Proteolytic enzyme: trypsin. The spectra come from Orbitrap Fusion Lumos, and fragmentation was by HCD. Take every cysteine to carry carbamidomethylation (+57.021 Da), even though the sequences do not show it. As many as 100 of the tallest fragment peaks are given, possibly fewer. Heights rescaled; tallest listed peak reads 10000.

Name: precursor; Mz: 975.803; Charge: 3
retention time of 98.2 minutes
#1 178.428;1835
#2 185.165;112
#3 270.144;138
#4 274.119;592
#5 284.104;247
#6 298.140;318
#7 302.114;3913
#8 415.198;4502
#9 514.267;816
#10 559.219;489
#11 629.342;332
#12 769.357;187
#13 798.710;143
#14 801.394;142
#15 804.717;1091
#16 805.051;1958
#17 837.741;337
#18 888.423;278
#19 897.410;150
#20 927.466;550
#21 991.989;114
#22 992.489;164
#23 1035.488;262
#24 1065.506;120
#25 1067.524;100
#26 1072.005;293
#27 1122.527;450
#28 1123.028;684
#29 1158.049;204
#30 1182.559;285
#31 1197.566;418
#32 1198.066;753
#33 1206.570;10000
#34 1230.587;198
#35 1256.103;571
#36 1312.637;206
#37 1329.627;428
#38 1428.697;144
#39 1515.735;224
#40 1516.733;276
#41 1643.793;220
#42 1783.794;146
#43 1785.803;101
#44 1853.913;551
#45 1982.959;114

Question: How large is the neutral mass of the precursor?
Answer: First m/z − 1.00728, then × 3: 2924.387 Da.

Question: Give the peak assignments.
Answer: 1206.570 = y20^2, 415.198 = b3, 302.114 = b2, 514.267 = b4, 1198.066 = y20-NH3^2, 1123.028 = y18^2+i, 274.119 = a2, 1256.103 = y21^2, 1853.913 = y15, 927.466 = y15^2, 559.219 = int PATCE, 1122.527 = y18^2, 1329.627 = y10, 1197.566 = y20-H2O^2, 837.741 = y21^3, 629.342 = y4, 1072.005 = y17^2, 1182.559 = y9, 888.423 = y7, 1516.733 = y12+i, 1035.488 = y8, 284.104 = b2-H2O, 1515.735 = y12, 1643.793 = y13, 1312.637 = y22^2, 1158.049 = y19^2, 992.489 = y16^2+i, 1428.697 = y11, 801.394 = y6, 270.144 = int PAT, 1982.959 = y16, 991.989 = y16^2

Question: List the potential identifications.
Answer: DWLVPATCEPIQSVFFFSGDKYYR
Posterior probability: 0.99
Other possibilities: none